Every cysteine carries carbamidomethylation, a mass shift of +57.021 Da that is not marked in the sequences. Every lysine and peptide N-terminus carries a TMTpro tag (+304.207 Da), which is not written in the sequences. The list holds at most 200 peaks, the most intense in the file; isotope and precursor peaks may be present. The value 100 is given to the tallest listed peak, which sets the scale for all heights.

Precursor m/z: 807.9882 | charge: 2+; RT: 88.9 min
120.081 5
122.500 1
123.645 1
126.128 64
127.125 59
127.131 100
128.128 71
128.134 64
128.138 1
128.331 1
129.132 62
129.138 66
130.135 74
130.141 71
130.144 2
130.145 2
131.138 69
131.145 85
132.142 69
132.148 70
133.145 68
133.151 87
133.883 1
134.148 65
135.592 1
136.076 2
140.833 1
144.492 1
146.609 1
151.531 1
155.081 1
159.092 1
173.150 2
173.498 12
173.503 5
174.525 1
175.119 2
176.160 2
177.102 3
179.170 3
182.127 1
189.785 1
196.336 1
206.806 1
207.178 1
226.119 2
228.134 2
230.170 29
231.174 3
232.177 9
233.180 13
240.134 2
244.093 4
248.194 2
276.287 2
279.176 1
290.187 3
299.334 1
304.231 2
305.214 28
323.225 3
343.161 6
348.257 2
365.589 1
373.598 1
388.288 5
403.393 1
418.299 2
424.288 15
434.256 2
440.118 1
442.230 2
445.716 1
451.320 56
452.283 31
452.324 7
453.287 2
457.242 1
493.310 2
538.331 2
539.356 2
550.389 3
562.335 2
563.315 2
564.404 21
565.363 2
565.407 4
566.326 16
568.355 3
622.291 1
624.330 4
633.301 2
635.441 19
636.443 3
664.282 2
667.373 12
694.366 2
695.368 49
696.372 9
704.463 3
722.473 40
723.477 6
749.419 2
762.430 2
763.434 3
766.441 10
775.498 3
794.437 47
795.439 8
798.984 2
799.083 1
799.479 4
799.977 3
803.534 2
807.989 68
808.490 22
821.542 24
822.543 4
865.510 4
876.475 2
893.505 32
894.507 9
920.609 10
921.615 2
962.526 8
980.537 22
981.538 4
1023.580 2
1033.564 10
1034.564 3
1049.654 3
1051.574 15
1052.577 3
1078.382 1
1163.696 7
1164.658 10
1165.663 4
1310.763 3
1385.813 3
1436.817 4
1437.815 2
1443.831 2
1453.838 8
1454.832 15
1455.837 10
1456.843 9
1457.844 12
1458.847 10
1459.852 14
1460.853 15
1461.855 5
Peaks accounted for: y1 451.320; y2 564.404; y3 635.441; y4 722.473; y5 821.542; y6 920.609; y7 1049.654; y8 1163.696; b1 452.283; b2 566.326; b3 695.368; b4 794.437; b5 893.505; b6 980.537; b7 1051.574; b8 1164.658; y4-H2O 704.463; y5-H2O 803.534; b5-NH3 876.475; b6-H2O 962.526; b7-H2O 1033.564; a1 424.288; a2 538.331; a3 667.373; a4 766.441; a5 865.510; a7 1023.580; p-H2O²⁺ 798.984; p-NH3²⁺ 799.479; p²⁺ 807.989; int NE 244.093; int NEV 343.161; int NEVV 442.230; imm(F) 120.081; cleaved tag 305.214; reporter ion 126.128; reporter ion 127.125; reporter ion 127.131; reporter ion 128.128; reporter ion 128.134; reporter ion 128.138; reporter ion 129.132; reporter ion 129.138; reporter ion 130.135; reporter ion 130.141; reporter ion 130.144; reporter ion 130.145; reporter ion 131.138; reporter ion 131.145; reporter ion 132.142; reporter ion 132.148; reporter ion 133.145; reporter ion 133.151; reporter ion 134.148; y1 13C 452.324; b1 13C 453.287; y2 13C 565.407; y3 13C 636.443; b3 13C 696.372; y4 13C 723.477; b4 13C 795.439; p-NH3²⁺ 13C 799.977; p²⁺ 13C 808.490; y5 13C 822.543; b5 13C 894.507; y6 13C 921.615; b6 13C 981.538; b7-H2O 13C 1034.564; b7 13C 1052.577; b8 13C 1165.663
Shortlist:
#1 FNEVVSALK - secure
Modifications: only the fixed ones
Formula: C62[13C]14H125N13[15N]4O20
Mass error: -1.2 ppm
Intensity explained: 86%
Neutral mass: 1613.962 Da
Order taken from the database: none

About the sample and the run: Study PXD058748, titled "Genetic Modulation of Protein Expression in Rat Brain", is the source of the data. organism=Rattus norvegicus. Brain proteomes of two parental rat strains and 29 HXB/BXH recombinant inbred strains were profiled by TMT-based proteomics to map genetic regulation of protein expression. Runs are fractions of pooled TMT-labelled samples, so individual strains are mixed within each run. Recorded for this sample: material: whole brain. The enzyme used for digestion was trypsin. The mass spectrometer used was Orbitrap Fusion, with HCD as the fragmentation method.